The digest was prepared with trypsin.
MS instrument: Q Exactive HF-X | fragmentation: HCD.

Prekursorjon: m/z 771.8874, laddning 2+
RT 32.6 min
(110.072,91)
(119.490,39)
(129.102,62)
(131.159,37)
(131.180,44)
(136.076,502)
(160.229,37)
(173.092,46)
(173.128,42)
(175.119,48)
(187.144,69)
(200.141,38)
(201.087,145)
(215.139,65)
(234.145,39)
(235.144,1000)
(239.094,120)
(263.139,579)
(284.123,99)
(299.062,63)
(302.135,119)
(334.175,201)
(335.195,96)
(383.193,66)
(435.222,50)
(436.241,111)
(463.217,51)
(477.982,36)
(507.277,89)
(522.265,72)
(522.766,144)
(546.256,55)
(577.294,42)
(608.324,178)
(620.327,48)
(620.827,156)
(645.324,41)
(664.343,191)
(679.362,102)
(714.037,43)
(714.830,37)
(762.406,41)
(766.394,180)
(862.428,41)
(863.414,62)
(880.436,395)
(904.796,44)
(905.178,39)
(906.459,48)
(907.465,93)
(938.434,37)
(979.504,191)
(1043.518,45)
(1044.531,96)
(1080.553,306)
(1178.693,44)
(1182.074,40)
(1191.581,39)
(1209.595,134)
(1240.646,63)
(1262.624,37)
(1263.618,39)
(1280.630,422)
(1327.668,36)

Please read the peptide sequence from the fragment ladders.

Taking the precursor at m/z 771.8874 with its charge of 2+, we get a neutral mass of 1541.760 Da.

y ions in order from the C-terminus, measured from water plus a proton (19.018):
y2 234.145: +215.127 = possibly K + S (order not shown)
y3 335.195: +101.050 = T
y4 436.241: +101.046 = T
y5 507.277: +71.036 = A
y6 608.324: +101.047 = T
y7 679.362: +71.038 = A
y8 766.394: +87.032 = S
y9 880.436: +114.042 = N
y10 979.504: +99.068 = V
y11 1080.553: +101.049 = T
y12 1209.595: +129.042 = E
y13 1280.630: +71.035 = A
Subtract the last y ion from the whole peptide (MH+): 262.14 = possibly V + Y (order not shown)

From the N-terminus, the b series, with one proton (1.007) as its origin:
b2 263.139: +262.132 = possibly V + Y (order not shown)
b3 334.175: +71.036 = A
b4 463.217: +129.042 = E

Result: <262.132>AETVNSATATT<215.127>, incomplete where a mass is shown.

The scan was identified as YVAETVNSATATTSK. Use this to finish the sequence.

262.132 = YV (calculated 262.132)
215.127 = SK (calculated 215.127)
The peptide's calculated mass is 1541.757 Da.

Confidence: high
Assignments: 129.102: y1-H2O | 136.076: imm(Y) | 173.092: AT internal | 201.087: AE internal | 234.145: y2 | 235.144: a2 | 263.139: b2 | 284.123: AET-H2O internal | 302.135: AET internal | 334.175: b3 | 335.195: y3 | 435.222: a4 | 436.241: y4 | 463.217: b4 | 507.277: y5 | 546.256: b5-H2O | 608.324: y6 | 645.324: b6-H2O | 679.362: y7 | 766.394: y8 | 862.428: y9-H2O | 863.414: y9-NH3 | 880.436: y9 | 979.504: y10 | 1080.553: y11 | 1191.581: y12-H2O | 1209.595: y12 | 1262.624: y13-H2O | 1263.618: y13-H2O isotope | 1280.630: y13